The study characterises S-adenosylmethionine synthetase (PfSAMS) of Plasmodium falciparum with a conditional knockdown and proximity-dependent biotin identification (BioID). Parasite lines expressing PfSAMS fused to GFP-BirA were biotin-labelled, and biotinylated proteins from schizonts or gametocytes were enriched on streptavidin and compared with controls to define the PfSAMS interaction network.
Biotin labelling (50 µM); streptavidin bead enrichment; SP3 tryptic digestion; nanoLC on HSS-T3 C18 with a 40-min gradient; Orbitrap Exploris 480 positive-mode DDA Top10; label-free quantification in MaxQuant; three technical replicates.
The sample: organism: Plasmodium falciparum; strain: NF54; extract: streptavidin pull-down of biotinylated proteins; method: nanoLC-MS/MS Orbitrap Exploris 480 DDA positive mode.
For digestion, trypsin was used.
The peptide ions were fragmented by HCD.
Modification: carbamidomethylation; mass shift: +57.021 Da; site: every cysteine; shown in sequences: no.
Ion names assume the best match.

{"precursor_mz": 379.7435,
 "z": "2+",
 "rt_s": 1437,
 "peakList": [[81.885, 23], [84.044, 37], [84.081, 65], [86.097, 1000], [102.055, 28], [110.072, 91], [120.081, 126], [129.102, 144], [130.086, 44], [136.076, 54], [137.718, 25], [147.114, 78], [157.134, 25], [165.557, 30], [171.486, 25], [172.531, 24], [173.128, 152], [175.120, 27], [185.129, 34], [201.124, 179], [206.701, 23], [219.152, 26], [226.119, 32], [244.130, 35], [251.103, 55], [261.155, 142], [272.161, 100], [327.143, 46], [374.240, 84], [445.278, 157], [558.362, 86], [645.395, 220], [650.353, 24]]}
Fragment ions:
m/z 147.114: y1
m/z 261.155: y2
m/z 374.240: y3
m/z 445.278: y4
m/z 558.362: y5
m/z 645.395: y6
m/z 201.124: b2
m/z 129.102: y1-H2O
m/z 130.086: y1-NH3
m/z 244.130: y2-NH3
m/z 173.128: a2
m/z 157.134: int IA-CO
m/z 185.129: int IA
m/z 272.161: int SIA
m/z 84.081: immonium K-NH3
m/z 86.097: immonium L/I
Potential peptides:
* ISIALNK - confident, 99%
Modifications: none | Molecular formula: C34H63N9O10 | Calculated mass: 757.4698 Da | Share of listed intensity explained: 79% | Bond coverage: 6 of 6 | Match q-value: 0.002